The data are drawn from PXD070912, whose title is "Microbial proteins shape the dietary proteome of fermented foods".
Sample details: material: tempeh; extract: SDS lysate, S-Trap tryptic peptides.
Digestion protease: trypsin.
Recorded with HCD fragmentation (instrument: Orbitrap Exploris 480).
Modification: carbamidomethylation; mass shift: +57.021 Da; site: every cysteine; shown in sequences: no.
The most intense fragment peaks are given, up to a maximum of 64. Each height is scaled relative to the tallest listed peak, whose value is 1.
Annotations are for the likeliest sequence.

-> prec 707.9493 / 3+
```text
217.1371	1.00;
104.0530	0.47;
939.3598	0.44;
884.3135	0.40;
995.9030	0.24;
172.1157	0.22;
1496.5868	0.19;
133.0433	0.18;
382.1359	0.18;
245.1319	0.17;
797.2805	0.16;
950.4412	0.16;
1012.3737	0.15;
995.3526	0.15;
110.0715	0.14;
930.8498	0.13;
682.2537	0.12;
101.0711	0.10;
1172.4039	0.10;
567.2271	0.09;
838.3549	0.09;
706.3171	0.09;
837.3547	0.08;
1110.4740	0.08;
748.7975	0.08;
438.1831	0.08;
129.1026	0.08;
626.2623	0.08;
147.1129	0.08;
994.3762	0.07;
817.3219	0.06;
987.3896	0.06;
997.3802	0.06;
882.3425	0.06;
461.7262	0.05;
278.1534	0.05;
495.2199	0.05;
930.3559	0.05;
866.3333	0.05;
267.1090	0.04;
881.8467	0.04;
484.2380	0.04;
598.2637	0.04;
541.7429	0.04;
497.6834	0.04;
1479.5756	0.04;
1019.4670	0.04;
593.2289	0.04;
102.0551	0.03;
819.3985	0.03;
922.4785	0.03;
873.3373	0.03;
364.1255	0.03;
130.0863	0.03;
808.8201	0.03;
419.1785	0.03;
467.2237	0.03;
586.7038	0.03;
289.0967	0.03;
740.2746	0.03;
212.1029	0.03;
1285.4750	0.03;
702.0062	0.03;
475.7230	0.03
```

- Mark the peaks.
  101.0711 → immonium Q
102.0551 → immonium E
104.0530 → immonium M
110.0715 → immonium H
129.1026 → y1-H2O
130.0863 → y1-NH3
133.0433 → immonium C(cam)
147.1129 → y1
212.1029 → PN internal
217.1371 → a2
245.1319 → b2
267.1090 → EH internal
278.1534 → y2
289.0967 → CQ internal
364.1255 → DEH-H2O internal
382.1359 → DEH internal
419.1785 → b7++
438.1831 → y3
475.7230 → b8++
495.2199 → IDEH internal
497.6834 → y8-H2O++
567.2271 → y4
586.7038 → y9++
598.2637 → a5
626.2623 → b5
682.2537 → y5
740.2746 → y12-NH3++
748.7975 → y12++
797.2805 → y6
808.8201 → y13-NH3++
817.3219 → y13++
837.3547 → b7
838.3549 → b7 isotope
873.3373 → y14-NH3++
881.8467 → y14++
882.3425 → y14++ isotope
884.3135 → y7
930.3559 → y15-H2O++
930.8498 → y15-NH3++
939.3598 → y15++
950.4412 → b8
987.3896 → y16-NH3++
995.3526 → y8-NH3
995.9030 → y16++
1012.3737 → y8
1110.4740 → b9
1172.4039 → y9
1285.4750 → y10
1496.5868 → y12

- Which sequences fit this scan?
  MIDEHPNLCQSDDECMK
Certainty: high